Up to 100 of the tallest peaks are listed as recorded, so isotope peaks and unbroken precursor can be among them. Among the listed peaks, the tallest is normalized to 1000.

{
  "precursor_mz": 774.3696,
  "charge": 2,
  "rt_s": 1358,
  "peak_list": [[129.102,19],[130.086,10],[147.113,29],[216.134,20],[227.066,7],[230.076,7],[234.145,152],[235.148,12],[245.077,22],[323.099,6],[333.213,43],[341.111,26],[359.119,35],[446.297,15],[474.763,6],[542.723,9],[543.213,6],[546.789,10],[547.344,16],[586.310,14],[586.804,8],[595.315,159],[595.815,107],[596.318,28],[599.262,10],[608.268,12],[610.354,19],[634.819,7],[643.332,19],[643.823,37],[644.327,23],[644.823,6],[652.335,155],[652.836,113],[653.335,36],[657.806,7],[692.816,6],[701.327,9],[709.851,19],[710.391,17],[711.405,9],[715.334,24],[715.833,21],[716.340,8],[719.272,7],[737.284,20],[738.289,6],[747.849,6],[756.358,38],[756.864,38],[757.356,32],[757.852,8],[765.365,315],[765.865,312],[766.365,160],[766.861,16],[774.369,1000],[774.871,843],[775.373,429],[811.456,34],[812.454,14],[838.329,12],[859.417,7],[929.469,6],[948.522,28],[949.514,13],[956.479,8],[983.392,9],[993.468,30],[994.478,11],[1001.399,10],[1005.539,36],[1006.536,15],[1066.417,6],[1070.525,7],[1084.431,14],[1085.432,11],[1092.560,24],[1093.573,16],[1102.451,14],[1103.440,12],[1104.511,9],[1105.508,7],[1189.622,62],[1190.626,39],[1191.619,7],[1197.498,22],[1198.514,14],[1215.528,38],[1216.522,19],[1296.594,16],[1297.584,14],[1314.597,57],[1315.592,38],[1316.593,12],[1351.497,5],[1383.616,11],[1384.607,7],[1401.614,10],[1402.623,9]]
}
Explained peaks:
147.113: y1+
234.145: y2+
333.213: y3+
446.297: y4+
547.344: y5+
811.456: y7+
948.522: y8+
474.763: y8++
1005.539: y9+
1092.560: y10+
546.789: y10++
1189.622: y11+
595.315: y11++
652.335: y12++
709.851: y13++
245.077: b2+
359.119: b3+
543.213: b5+
737.284: b7+
838.329: b8+
1001.399: b9+
1102.451: b10+
1215.528: b11+
608.268: b11++
1314.597: b12+
657.806: b12++
1401.614: b13+
701.327: b13++
129.102: y1-H2O+
130.086: y1-NH3+
216.134: y2-H2O+
586.310: y11-H2O++
586.804: y11-NH3++
643.332: y12-H2O++
643.823: y12-NH3++
227.066: b2-H2O+
341.111: b3-H2O+
719.272: b7-H2O+
983.392: b9-H2O+
1084.431: b10-H2O+
542.723: b10-H2O++
599.262: b11-H2O++
1296.594: b12-H2O+
1383.616: b13-H2O+
692.816: b13-NH3++
765.365: p-H2O++
774.369: p++
230.076: internal DN
235.148: y2+ iso1
595.815: y11++ iso1
596.318: y11++ iso2
644.327: y12-NH3++ iso1
644.823: y12-NH3++ iso2
652.836: y12++ iso1
653.335: y12++ iso2
738.289: b7+ iso1
765.865: p-H2O++ iso1
766.365: p-H2O++ iso2
766.861: p-H2O++ iso3
774.871: p++ iso1
775.373: p++ iso2
812.454: y7+ iso1
1006.536: y9+ iso1
1085.432: b10-H2O+ iso1
1093.573: y10+ iso1
1190.626: y11+ iso1
1216.522: b11+ iso1
1315.592: b12+ iso1
1316.593: b12+ iso2
1402.623: b13+ iso1
Candidates: {"EDNPSGHTYTLVSK": "firm, 99%"}
Precursor mass error: -1.1 ppm
Matched intensity: 92%
Bonds covered: 13 of 13
Precursor neutral mass: 1546.725 Da
Order not shown by the fragments: none

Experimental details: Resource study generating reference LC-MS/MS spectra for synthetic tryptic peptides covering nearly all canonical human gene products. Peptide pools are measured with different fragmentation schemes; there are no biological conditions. Experimental condition: run type: standard. Note that fragmentation was by HCD. The peptides are synthetic standards.